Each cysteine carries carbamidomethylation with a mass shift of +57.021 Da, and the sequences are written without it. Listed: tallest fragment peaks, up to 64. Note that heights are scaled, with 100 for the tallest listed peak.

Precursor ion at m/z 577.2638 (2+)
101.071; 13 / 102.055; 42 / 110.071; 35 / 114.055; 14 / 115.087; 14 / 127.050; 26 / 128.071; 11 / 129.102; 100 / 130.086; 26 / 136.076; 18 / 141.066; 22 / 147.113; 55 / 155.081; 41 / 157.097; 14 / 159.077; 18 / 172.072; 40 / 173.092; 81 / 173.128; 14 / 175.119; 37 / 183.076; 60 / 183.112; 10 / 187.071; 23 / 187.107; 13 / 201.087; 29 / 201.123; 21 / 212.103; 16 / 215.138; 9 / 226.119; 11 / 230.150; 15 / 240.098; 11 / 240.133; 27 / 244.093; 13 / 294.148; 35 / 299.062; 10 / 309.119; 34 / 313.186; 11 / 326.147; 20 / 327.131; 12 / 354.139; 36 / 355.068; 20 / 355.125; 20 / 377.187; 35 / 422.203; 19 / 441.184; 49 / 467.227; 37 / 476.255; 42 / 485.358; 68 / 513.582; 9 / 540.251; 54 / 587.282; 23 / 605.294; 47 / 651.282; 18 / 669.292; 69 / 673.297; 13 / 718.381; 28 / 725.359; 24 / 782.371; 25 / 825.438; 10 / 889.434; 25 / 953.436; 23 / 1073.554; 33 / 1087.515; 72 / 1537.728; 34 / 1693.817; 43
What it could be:
- EAGNLEVM[+15.9949]M[+15.9949]K: high, 99%
Theoretical neutral mass: 1152.5155 Da; Mass error: -2.1 ppm; Explained intensity: 51%; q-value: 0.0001; Protein match: Apolipoprotein B-100 (apoba, A0A8N7T7N7); Taxon: Danio rerio; Observed mass: 1152.513 Da; Residues whose order the peaks leave open: E1-A2, G3-N4
Identified fragments:
101.071; 13 = n/a / 102.055; 42 = a(1) / 110.071; 35 = n/a / 114.055; 14 = n/a / 115.087; 14 = n/a / 127.050; 26 = n/a / 128.071; 11 = n/a / 129.102; 100 = y(1)-H2O / 130.086; 26 = y(1)-NH3 / 136.076; 18 = n/a / 141.066; 22 = n/a / 147.113; 55 = y(1) / 155.081; 41 = n/a / 157.097; 14 = n/a / 159.077; 18 = n/a / 172.072; 40 = n/a / 173.092; 81 = a(2) / 173.128; 14 = n/a / 175.119; 37 = n/a / 183.076; 60 = b(2)-H2O / 183.112; 10 = n/a / 187.071; 23 = n/a / 187.107; 13 = n/a / 201.087; 29 = b(2) / 201.123; 21 = n/a / 212.103; 16 = n/a / 215.138; 9 = n/a / 226.119; 11 = n/a / 230.150; 15 = y(2)-CH4SO / 240.098; 11 = b(3)-H2O / 240.133; 27 = n/a / 244.093; 13 = n/a / 294.148; 35 = y(2) / 299.062; 10 = n/a / 309.119; 34 = n/a / 313.186; 11 = n/a / 326.147; 20 = y(5)-H2O²⁺ / 327.131; 12 = n/a / 354.139; 36 = b(4)-H2O / 355.068; 20 = n/a / 355.125; 20 = b(4)-NH3 / 377.187; 35 = y(3)-CH4SO / 422.203; 19 = n/a / 441.184; 49 = y(3) / 467.227; 37 = b(5)-H2O / 476.255; 42 = y(4)-CH4SO / 485.358; 68 = n/a / 513.582; 9 = n/a / 540.251; 54 = y(4) / 587.282; 23 = n/a / 605.294; 47 = y(5)-CH4SO / 651.282; 18 = y(5)-H2O / 669.292; 69 = y(5) / 673.297; 13 = n/a / 718.381; 28 = y(6)-CH4SO / 725.359; 24 = n/a / 782.371; 25 = y(6) / 825.438; 10 = n/a / 889.434; 25 = n/a / 953.436; 23 = y(8) / 1073.554; 33 = n/a / 1087.515; 72 = n/a / 1537.728; 34 = n/a / 1693.817; 43 = n/a

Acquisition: The biological source of the sample is Danio rerio. Conditions of this sample: material: larval heads. Proteolysis: trypsin. The mass spectrometer was Q Exactive. Charge deconvolution was applied to those fragments whose charge was readable.